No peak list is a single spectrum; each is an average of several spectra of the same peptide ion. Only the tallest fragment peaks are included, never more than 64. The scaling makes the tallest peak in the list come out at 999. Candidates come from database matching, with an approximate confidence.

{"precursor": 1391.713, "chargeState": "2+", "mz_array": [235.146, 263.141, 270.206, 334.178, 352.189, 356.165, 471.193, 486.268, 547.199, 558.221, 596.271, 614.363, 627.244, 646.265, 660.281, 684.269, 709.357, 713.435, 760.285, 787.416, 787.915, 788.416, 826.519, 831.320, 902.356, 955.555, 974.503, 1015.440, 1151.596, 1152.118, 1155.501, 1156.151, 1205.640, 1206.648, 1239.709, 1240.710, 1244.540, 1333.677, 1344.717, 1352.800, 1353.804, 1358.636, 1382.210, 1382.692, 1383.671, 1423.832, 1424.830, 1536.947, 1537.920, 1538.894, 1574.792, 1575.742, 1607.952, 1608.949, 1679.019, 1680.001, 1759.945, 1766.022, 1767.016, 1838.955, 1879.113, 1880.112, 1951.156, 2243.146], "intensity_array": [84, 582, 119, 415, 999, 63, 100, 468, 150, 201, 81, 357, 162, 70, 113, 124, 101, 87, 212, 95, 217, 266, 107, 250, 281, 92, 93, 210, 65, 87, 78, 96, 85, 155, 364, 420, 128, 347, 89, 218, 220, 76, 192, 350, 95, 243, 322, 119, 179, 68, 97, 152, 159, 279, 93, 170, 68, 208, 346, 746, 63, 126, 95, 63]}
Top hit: C[Pyro-carbamidomethyl]IVDSSGEALSAALAIGN[Deamidated]IELVKPN[Deamidated]QK
Match probability: 85%
PTMs: cyclised carbamidomethylation on C1, deamidation on N18 and deamidation on N25 | Intensity explained: 16% | Bonds covered: 7 of 26
Ion assignments: b(3) (356.17), b(4) (471.19), b(5) (558.22), b(6)-H2O (627.24), b(7)-H2O (684.27), b(8) (831.32), b(9) (902.36), b(10) (1015.44), b(12)-H2O (1155.50), y(24)-NH3++ (1205.64), b(13) (1244.54), p-H2O++ (1382.69), y(14) (1538.89)

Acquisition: Biological source: Escherichia coli. Fragmented by HCD.